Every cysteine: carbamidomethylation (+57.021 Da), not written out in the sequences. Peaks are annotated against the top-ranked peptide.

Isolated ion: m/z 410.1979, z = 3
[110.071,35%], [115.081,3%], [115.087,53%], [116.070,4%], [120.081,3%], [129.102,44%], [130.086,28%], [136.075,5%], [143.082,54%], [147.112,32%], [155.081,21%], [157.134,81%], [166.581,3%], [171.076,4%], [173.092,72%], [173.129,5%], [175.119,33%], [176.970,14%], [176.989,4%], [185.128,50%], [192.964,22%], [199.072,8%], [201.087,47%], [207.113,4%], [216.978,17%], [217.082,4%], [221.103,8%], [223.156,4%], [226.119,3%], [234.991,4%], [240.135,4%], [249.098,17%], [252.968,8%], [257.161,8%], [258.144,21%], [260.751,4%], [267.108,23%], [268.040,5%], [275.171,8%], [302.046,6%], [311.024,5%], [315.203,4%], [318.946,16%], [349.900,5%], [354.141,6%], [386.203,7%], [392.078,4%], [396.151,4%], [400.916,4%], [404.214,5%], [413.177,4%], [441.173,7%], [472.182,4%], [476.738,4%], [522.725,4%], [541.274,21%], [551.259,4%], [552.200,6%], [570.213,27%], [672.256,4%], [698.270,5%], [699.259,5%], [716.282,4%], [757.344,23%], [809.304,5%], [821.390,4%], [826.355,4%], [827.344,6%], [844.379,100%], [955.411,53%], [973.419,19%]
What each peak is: y1 +K (147.11) | y2 +Q (275.17) | y3 +E (404.21) | y4 +H (541.27) | y6 +SE (757.34) | y7 +S (844.38) | y8 +E (973.42) | y9++ +A (522.73) | b2 +LA (185.13) | y1-H2O (129.10) | y1-NH3 (130.09) | y2-H2O (257.16) | y2-NH3 (258.14) | y3-H2O (386.20) | y7-NH3 (827.34) | y8-H2O (955.41) | a2 (157.13) | int AA-CO (115.09) | int AA (143.08) | int AE-CO (173.09) | int ES-H2O (199.07) | int AE (201.09) | int ES (217.08) | int EH-H2O (249.10) | int EH (267.11) | int SEH (354.14) | int EHE (396.15) | int SSEH (441.17) | H immonium (110.07)
Proposed sequence: LAAESSEHEQK
Estimated probability: 99%
Monoisotopic mass: 1227.5731 Da | Error: -1.0 ppm | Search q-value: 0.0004

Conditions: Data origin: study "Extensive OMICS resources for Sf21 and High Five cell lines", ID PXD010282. The study's record names Spodoptera frugiperda and Trichoplusia ni. Conditions of this sample: strain: Sf21; material: cells; extract: tryptic peptides, high pH reversed-phase prefractionated; method: MaxQuant Andromeda peak list, HCD FTMS. Protein digestion was performed with trypsin. Charge deconvolution was applied to those fragments whose charge was readable.